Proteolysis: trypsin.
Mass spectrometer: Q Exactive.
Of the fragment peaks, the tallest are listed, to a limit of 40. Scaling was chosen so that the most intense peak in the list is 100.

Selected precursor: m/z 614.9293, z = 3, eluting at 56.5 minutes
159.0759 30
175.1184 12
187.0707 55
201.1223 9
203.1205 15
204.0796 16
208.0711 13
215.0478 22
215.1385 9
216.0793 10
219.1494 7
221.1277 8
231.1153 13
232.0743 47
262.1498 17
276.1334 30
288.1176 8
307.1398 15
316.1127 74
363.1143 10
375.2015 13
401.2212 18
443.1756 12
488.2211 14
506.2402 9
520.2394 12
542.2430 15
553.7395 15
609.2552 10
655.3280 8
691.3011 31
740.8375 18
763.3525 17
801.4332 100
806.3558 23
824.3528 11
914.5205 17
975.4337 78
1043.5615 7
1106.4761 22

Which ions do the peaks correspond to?
mz,ion
175.1184,y1 +R
262.1498,y2 +S
520.2394,y4 +EE
763.3525,y6 +KD
975.4337,y8 +PD
488.2211,y8++
1106.4761,y9 +M
553.7395,y9++
691.3011,y11++ +FQ
740.8375,y12++ +V
806.3558,y13++ +M
232.0743,b2 +AC[+57.0215]
363.1143,b3 +M
609.2552,b5 +VF
204.0796,a2
375.2015,internal-VFQ
506.2402,internal-MVFQ

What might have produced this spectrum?
AC[+57.0215]MVFQMPDKDEESR 99%